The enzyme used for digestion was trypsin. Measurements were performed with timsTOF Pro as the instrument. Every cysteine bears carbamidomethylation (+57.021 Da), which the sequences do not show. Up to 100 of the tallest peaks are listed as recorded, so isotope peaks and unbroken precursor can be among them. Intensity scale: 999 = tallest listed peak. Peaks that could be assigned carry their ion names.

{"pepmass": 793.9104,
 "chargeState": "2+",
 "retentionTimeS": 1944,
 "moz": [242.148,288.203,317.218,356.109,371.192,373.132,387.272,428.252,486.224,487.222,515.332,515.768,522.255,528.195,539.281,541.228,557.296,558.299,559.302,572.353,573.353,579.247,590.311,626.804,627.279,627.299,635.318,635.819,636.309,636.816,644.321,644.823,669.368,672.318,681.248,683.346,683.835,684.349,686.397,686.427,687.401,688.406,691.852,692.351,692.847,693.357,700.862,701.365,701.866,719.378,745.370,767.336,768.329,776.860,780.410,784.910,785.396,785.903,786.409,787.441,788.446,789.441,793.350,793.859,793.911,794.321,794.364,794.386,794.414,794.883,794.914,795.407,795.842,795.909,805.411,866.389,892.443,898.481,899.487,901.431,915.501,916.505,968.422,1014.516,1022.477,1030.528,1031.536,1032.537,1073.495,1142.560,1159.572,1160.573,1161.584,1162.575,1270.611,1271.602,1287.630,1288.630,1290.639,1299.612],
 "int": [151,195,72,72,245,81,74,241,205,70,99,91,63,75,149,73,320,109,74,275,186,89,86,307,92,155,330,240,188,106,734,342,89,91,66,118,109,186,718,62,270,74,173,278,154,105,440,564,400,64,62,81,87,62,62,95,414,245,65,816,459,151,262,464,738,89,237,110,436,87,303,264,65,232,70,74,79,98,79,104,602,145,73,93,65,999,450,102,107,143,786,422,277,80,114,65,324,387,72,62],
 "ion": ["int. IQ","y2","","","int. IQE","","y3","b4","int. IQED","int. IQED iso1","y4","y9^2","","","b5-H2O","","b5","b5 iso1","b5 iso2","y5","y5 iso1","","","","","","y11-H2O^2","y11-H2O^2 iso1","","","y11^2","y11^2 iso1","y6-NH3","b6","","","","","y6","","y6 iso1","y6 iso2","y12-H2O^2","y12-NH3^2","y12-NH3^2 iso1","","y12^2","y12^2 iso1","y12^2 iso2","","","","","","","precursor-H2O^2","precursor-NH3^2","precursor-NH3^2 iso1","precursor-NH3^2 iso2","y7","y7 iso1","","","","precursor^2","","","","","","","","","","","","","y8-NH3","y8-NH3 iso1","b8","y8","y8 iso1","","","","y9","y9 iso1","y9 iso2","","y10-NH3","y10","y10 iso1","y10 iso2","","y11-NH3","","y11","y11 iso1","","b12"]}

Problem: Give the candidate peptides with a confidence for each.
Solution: SVIQEDQTNGQVIR (prob. 99%)

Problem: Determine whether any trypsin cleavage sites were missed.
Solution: None were missed.

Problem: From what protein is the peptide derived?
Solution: alpha-L-fucosidase (EDS130_LOCUS16543, A0A814J7H2, Adineta ricciae), residues 458 to 471 (not unique: other genes encoding it, 4).